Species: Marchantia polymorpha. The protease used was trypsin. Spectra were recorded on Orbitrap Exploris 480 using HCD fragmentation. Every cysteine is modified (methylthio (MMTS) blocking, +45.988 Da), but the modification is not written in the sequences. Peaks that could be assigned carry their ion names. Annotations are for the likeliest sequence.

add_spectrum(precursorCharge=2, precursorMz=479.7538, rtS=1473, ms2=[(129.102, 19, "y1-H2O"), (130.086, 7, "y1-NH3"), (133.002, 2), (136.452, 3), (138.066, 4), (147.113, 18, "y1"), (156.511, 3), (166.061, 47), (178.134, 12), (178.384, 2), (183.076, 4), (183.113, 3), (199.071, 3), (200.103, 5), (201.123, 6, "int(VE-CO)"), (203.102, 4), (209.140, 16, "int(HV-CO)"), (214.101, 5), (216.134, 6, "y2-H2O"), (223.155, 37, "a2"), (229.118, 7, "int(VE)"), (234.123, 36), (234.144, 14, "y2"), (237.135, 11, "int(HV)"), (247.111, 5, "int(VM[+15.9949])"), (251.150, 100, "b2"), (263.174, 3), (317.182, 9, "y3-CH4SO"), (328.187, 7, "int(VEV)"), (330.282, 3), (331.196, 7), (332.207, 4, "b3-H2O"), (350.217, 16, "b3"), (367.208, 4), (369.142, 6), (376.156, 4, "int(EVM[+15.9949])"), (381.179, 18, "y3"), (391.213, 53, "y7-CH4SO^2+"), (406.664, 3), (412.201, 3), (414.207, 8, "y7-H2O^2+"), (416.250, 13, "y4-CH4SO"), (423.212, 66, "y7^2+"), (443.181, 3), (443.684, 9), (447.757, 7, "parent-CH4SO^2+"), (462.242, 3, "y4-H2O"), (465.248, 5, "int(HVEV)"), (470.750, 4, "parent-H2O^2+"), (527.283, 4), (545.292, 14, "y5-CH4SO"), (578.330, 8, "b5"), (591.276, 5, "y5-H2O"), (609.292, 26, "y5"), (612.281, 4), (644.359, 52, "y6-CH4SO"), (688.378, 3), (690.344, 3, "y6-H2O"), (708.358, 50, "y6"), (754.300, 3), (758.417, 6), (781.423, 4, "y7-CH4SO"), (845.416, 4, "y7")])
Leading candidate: LHVEVM[+15.9949]SK
Estimated confidence: 99%
Mods: oxidation on M6
Chemical formula: C41H71N11O13S
Monoisotopic mass: 957.4954 Da
Mass error: -2.4 ppm
Share of listed intensity explained: 76%
Cleavages seen: 6 of 7
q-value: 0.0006
Stretches of unproven order: E4-V5